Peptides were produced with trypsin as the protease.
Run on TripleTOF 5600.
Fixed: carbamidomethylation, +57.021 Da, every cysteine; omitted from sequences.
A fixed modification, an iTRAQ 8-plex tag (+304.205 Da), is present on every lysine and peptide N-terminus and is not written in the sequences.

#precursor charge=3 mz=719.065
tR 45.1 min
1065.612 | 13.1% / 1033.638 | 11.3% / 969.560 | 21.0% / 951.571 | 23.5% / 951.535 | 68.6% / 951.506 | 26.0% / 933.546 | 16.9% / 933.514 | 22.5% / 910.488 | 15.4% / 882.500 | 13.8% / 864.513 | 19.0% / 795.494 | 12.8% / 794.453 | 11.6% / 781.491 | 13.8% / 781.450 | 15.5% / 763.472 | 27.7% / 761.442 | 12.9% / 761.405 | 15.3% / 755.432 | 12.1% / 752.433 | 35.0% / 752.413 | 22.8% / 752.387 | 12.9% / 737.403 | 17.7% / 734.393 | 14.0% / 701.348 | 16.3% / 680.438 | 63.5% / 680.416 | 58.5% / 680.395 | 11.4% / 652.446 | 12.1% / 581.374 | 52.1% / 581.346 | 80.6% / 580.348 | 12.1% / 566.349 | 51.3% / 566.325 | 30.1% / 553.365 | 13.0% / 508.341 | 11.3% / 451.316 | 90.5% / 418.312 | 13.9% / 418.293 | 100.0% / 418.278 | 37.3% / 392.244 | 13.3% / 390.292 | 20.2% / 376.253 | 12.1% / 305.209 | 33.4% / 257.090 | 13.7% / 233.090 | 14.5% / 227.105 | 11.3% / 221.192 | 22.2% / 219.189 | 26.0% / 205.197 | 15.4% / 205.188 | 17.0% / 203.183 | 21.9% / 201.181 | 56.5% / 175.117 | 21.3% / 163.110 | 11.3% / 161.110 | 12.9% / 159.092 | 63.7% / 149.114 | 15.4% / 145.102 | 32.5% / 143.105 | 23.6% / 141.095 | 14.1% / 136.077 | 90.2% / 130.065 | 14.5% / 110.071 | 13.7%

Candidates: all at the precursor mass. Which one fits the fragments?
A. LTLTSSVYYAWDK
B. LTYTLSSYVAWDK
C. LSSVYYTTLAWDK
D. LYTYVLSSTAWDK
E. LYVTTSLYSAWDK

LYVTTSLYSAWDK, candidate E. Compare the matched b and y ions: 4 for A, 5 for B, 4 for C, 5 for D and 8 for E.

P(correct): 0.99
Labelled peaks: 136.077 = immonium Y, 159.092 = immonium W, 418.293 = b1, 451.316 = y1, 553.365 = a2, 566.349 = y2, 581.374 = b2, 652.446 = a3, 680.438 = b3, 752.433 = y3, 763.472 = b4-H2O, 781.491 = b4, 864.513 = b5-H2O, 910.488 = y5, 951.535 = b6-H2O, 969.560 = b6